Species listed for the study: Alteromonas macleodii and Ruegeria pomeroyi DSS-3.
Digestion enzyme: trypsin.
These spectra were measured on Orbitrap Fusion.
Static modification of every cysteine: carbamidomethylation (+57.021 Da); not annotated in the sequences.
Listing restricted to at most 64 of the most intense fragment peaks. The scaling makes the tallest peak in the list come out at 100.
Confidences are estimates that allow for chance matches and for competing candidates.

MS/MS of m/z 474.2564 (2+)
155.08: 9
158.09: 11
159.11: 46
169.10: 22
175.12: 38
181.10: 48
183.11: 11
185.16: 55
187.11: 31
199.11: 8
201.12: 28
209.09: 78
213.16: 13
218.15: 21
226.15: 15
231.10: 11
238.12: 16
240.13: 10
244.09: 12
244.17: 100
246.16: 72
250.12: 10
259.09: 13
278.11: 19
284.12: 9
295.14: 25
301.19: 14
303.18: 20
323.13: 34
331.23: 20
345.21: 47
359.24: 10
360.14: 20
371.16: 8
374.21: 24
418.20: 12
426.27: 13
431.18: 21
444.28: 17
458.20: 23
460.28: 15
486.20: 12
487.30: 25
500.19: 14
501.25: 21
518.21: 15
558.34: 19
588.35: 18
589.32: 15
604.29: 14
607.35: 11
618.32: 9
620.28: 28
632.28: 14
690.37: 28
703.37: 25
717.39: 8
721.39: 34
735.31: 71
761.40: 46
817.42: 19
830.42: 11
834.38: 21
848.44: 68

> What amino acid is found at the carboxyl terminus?
It is lysine (K).

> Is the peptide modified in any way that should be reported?
No, none to report.

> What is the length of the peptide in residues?
9 amino acid residues.

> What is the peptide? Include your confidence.
VSATEEIAK
Estimated confidence: high, 99%
Not ruled out: none found

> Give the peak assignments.
218.15 = y2 | 331.23 = y3 | 460.28 = y4 | 589.32 = y5 | 690.37 = y6 | 761.40 = y7 | 848.44 = y8 | 187.11 = b2 | 201.12 = y2-17 | 830.42 = y8-18 | 169.10 = b2-18 | 240.13 = b3-18 | 159.11 = a2 | 360.14 = int. TEE | 431.18 = int. ATEE
Likely interfering peptide: EPGGYVTPK/2 at m/z 474.25, with 244.17 = y2 | 284.12 = b3 | 345.21 = y3 | 444.28 = y4 | 607.35 = y5 | 721.39 = y7